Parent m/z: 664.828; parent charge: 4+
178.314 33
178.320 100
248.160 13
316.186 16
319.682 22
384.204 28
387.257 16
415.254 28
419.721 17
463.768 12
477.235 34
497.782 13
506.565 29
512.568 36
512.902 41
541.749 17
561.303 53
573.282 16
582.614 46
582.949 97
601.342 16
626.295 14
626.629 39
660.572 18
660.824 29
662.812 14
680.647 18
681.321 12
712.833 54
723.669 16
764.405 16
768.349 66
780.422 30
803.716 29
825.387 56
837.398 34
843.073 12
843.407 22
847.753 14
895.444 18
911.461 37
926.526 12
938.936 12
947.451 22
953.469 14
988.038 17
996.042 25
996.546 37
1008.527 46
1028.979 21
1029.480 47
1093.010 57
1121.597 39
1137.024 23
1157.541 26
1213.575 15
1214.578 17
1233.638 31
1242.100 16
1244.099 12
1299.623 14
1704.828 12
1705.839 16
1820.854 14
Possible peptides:
1) RRGHNEADEPSGTQPLMYQQITK (confidence 50%)
2) RRGHNEADEPSGTQPIMYQQITK (confidence 50%)
The I/L forms fit the peaks equally well.
Observed mass: 2655.283 Da
Peaks accounted for for the leading candidate: 768.35 is b14++, 1093.01 is c19++, 825.39 is c15++, 712.83 is c13++, 561.30 is y9++, 1029.48 is c18++ 13C, 1008.53 is z8, 582.61 is b16+++, 512.90 is b14+++ 13C, 1121.60 is y9, 911.46 is y7, 512.57 is b14+++, 477.24 is c8++, 837.40 is b22+++, 1233.64 is z10, 780.42 is y6, 803.72 is b21+++, 660.82 is precursor-NH3++++ 13C, 384.20 is c6++, 947.45 is c17++, 843.41 is c22+++ 13C, 319.68 is c5++, 1028.98 is c18++, 660.57 is precursor-NH3++++, 895.44 is z7, 680.65 is b18+++, 419.72 is c7++, 1705.84 is z15+H, 764.41 is z6, 387.26 is c3, 601.34 is z5, 1213.58 is c21++, 953.47 is c8, 626.30 is b17+++, 248.16 is y2, 938.94 is b17++, 1704.83 is z15, 843.07 is c22+++

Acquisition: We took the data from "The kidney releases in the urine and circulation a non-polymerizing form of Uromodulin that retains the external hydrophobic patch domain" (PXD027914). Conditions of this sample: organism: Homo sapiens; method: Orbitrap Fusion Lumos, trypsin digest, EThcD. Digestion protease: trypsin. Precursors were fragmented using EThcD.